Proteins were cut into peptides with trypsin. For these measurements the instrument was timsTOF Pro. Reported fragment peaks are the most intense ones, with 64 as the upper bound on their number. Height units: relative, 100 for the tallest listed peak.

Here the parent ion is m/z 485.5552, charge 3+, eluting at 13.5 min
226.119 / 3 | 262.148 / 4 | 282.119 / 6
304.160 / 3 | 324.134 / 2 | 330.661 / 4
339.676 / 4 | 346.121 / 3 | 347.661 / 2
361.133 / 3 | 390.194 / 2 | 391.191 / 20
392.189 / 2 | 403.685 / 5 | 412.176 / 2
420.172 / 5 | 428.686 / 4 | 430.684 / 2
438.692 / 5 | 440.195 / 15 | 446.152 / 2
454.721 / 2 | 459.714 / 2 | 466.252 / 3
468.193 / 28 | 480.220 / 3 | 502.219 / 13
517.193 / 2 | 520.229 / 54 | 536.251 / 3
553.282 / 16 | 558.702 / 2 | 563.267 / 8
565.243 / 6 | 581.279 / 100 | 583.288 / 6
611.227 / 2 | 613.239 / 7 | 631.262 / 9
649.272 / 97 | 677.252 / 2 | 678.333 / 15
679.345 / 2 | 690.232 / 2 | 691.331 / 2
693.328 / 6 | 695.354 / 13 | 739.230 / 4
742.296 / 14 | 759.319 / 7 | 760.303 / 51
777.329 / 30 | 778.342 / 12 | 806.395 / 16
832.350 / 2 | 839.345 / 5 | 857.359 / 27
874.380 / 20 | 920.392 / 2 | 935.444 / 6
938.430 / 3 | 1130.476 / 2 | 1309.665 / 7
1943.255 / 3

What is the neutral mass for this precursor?
1453.644 Da, where the mass equals 3 times (m/z − 1.00728).

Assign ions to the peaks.
b5 at 581.279, y5 at 649.272, y4 at 520.229, y6-NH3 at 760.303, y6 at 777.329, b4 at 468.193, y7-NH3 at 857.359, y7 at 874.380, y3 at 391.191, a5 at 553.282, b7 at 806.395, b6 at 678.333, y4-H2O at 502.219, y5-H2O at 631.262, b5-H2O at 563.267, y6-H2O at 759.319, PQEEE internal at 613.239, b8 at 935.444, b3 at 282.119, y7-H2O^2 at 428.686, y2 at 262.148, b6^2 at 339.676, b6-H2O^2 at 330.661, PQ internal at 226.119, EES internal at 346.121, b8-NH3^2 at 459.714

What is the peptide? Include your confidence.
SGHWLPQEEESR (99%)